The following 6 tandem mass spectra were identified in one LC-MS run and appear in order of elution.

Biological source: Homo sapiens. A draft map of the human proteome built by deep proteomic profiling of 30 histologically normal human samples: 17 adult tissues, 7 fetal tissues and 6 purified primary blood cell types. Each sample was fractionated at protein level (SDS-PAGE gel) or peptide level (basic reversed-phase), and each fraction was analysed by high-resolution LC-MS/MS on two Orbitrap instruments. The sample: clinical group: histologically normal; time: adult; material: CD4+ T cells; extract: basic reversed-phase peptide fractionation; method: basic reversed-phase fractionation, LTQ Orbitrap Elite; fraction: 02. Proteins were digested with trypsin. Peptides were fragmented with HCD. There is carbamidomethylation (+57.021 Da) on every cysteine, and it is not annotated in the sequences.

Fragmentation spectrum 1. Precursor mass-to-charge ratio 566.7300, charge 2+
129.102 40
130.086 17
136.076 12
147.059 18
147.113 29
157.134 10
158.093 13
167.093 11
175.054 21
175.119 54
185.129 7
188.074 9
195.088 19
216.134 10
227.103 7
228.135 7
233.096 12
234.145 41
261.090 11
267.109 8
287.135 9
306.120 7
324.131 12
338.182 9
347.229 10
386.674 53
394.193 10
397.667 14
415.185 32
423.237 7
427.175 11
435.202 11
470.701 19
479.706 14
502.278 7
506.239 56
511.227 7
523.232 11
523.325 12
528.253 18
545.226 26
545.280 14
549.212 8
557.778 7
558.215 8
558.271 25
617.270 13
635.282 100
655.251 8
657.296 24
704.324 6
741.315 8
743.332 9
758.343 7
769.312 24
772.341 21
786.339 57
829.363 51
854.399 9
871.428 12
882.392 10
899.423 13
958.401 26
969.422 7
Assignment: (carb)-MEGHEAMER 99%
Mass error: +1.5 ppm
Fragment ions: 147.06 is a_1; 158.09 is y_1-NH3; 167.09 is int. GH-CO; 175.05 is b_1; 175.12 is y_1; 195.09 is int. GH; 233.10 is int. ME-CO; 261.09 is int. ME; 267.11 is int. HE; 287.14 is y_2-NH3; 306.12 is int. EGH-H2O; 324.13 is int. EGH; 386.67 is y_6++; 415.19 is y_7++; 435.20 is y_3; 470.70 is y_8-H2O++; 479.71 is y_8++; 506.24 is y_4; 558.22 is precursor-NH3++; 617.27 is y_5-H2O; 635.28 is y_5; 772.34 is y_6; 829.36 is y_7; 958.40 is y_8

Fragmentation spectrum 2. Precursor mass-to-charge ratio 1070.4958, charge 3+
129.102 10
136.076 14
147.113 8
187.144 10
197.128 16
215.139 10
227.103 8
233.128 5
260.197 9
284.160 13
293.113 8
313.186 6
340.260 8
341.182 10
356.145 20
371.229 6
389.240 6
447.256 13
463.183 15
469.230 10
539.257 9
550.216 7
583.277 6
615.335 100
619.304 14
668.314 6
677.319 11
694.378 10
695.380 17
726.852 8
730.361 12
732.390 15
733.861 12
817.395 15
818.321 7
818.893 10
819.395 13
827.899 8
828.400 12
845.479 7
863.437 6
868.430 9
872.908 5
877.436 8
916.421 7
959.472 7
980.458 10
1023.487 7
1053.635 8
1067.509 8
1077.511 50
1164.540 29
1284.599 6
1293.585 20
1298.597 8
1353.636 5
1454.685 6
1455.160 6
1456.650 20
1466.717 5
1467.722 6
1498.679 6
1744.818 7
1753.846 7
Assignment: ITSPDKPRPMPMDTSVYESPYSDPEELK 90%
Mass error: -9.0 ppm
Fragment ions: 129.10 is y_1-H2O; 136.08 is Y immonium; 147.11 is y_1; 187.14 is a_2; 197.13 is b_2-H2O; 215.14 is b_2; 227.10 is int. PE; 260.20 is y_2; 284.16 is b_3-H2O; 293.11 is int. YE; 341.18 is int. PDK; 356.15 is int. PEE; 371.23 is y_3-H2O; 389.24 is y_3; 463.18 is int. PYSD; 469.23 is int. PEEL; 539.26 is y_9++; 615.34 is y_5; 730.36 is y_6; 733.86 is b_13++; 817.40 is y_7; 818.89 is b_15-H2O++; 819.40 is b_15-NH3++; 827.90 is b_15++; 828.40 is b_15++ isotope; 868.43 is b_16-H2O++; 877.44 is b_16++; 980.46 is y_8; 1023.49 is b_18++; 1077.51 is y_9; 1164.54 is y_10; 1293.59 is y_11; 1454.69 is y_25++; 1456.65 is y_12; 1466.72 is b_13; 1467.72 is b_13 isotope

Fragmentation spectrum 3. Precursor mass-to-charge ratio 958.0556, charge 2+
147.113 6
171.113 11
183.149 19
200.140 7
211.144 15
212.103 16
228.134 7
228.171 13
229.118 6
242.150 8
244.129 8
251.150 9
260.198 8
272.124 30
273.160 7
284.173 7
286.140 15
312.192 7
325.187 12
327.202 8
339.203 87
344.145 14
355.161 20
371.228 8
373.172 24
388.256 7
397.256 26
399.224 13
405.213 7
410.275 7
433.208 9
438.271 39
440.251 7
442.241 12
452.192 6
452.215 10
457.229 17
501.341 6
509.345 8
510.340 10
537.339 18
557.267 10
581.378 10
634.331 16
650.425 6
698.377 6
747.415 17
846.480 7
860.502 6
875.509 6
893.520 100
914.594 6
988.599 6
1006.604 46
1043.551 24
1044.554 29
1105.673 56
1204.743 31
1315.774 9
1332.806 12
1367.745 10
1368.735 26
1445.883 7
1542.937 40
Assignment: (carb)-DITPLQVVLPNTALHLK 99%
Mass error: +1.5 ppm
Fragment ions: 147.11 is y_1; 183.15 is int. PL-CO; 200.14 is int. QV-CO; 211.14 is int. PL; 212.10 is int. PN; 228.13 is int. QV; 242.15 is int. LQ; 244.13 is a_2; 251.15 is int. LH; 260.20 is y_2; 272.12 is b_2; 312.19 is int. ITP; 325.19 is int. LPN; 327.20 is int. QVV; 339.20 is int. PLQ; 355.16 is b_3-H2O; 373.17 is b_3; 397.26 is y_3; 438.27 is int. PLQV; 440.25 is int. TPLQ; 452.22 is b_4-H2O; 510.34 is y_4; 537.34 is int. PLQVV; 581.38 is y_5; 634.33 is int. PNTALH; 650.43 is int. PLQVVL; 875.51 is y_8-H2O; 893.52 is y_8; 988.60 is y_9-H2O; 1006.60 is y_9; 1105.67 is y_10; 1204.74 is y_11; 1315.77 is y_12-NH3; 1332.81 is y_12; 1445.88 is y_13; 1542.94 is y_14

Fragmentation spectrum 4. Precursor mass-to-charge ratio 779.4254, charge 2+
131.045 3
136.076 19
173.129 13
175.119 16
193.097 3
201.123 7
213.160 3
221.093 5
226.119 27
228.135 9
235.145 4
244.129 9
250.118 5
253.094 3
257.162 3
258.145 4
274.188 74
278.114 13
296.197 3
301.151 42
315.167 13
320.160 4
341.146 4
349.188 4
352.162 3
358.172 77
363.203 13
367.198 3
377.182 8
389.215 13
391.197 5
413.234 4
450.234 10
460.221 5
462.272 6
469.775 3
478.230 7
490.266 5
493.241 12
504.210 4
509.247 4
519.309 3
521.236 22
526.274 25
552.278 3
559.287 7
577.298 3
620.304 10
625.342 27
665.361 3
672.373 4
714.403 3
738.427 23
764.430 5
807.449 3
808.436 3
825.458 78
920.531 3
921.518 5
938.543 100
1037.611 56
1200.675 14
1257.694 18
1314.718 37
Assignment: (carb)-SLGGYVLSLVHDVR 99%
Mass error: +3.3 ppm
Fragment ions: 131.05 is b_1; 136.08 is Y immonium; 173.13 is int. LS-CO; 175.12 is y_1; 193.10 is int. GY-CO; 201.12 is int. LS; 213.16 is int. VL; 221.09 is int. GY; 226.12 is b_2-H2O; 228.14 is int. LGG; 244.13 is b_2; 253.09 is int. HD; 257.16 is y_2-NH3; 274.19 is y_2; 278.11 is int. GGY; 301.15 is b_3; 320.16 is int. GYV; 352.16 is int. VHD; 358.17 is b_4; 377.18 is int. GGYV; 389.22 is y_3; 391.20 is int. LGGY; 413.23 is y_7++; 469.78 is y_8++; 493.24 is a_5; 509.25 is y_4-NH3; 519.31 is y_9++; 521.24 is b_5; 526.27 is y_4; 620.30 is b_6; 625.34 is y_5; 714.40 is y_13++; 738.43 is y_6; 807.45 is y_7-H2O; 808.44 is y_7-NH3; 825.46 is y_7; 920.53 is y_8-H2O; 921.52 is y_8-NH3; 938.54 is y_8; 1037.61 is y_9; 1200.68 is y_10; 1257.69 is y_11; 1314.72 is y_12

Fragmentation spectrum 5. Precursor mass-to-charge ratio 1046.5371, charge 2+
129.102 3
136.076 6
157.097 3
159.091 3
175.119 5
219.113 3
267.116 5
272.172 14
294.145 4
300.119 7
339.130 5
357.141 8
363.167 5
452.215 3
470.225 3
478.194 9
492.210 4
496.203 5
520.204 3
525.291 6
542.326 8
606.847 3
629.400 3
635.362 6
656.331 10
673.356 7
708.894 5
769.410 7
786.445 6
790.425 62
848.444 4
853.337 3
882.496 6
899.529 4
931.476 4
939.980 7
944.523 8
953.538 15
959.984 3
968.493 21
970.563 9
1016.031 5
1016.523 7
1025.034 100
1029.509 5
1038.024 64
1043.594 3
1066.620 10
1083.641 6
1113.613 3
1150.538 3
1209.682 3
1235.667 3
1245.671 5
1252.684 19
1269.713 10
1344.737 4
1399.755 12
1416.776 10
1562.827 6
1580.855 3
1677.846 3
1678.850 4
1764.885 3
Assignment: (carb)-LGPSDYFGEIALLMNRPR 99%
Mass error: +1.2 ppm
Fragment ions: 129.10 is a_1; 136.08 is Y immonium; 157.10 is b_1; 175.12 is y_1; 272.17 is y_2; 300.12 is int. PSD; 357.14 is int. GPSD; 525.29 is y_4-NH3; 606.85 is y_10++; 635.36 is y_11++; 656.33 is y_5-NH3; 673.36 is y_5; 708.89 is y_12++; 769.41 is y_6-NH3; 786.45 is y_6; 790.43 is y_13++; 882.50 is y_7-NH3; 899.53 is y_7; 931.48 is y_16-NH3++; 939.98 is y_16++; 953.54 is y_8-NH3; 959.98 is y_17-NH3++; 968.49 is y_17++; 970.56 is y_8; 1038.02 is precursor-NH3++; 1066.62 is y_9-NH3; 1083.64 is y_9; 1252.68 is y_11-NH3; 1269.71 is y_11; 1399.76 is y_12-NH3; 1416.78 is y_12; 1562.83 is y_13-NH3; 1677.85 is y_14-NH3; 1678.85 is y_14-NH3 isotope; 1764.89 is y_15-NH3

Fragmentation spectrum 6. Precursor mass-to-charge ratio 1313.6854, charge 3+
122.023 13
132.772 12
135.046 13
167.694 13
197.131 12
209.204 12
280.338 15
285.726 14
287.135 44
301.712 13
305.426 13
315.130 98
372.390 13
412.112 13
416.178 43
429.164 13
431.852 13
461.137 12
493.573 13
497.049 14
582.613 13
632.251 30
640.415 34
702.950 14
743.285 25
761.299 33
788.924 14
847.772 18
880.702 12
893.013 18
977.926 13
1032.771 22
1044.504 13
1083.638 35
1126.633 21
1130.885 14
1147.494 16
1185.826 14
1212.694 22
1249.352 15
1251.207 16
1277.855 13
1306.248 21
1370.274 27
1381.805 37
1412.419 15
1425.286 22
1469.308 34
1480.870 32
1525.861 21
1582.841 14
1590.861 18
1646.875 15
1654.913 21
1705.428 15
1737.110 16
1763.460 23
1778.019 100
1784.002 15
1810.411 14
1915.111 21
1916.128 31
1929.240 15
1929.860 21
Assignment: (carb)-GDVTDTEQLAQEMLIISHHPSLVAVQSGLWPALLAR 90%
Mass error: -0.4 ppm
Fragment ions: 287.14 is a_3; 315.13 is b_3; 416.18 is b_4; 632.25 is b_6; 640.42 is y_6; 743.29 is b_7-H2O; 761.30 is b_7; 1083.64 is y_10; 1126.63 is y_21++; 1381.81 is y_13; 1425.29 is y_26-NH3++; 1469.31 is y_27++; 1480.87 is y_14; 1525.86 is y_28++; 1778.02 is y_17; 1915.11 is y_18; 1916.13 is y_18 isotope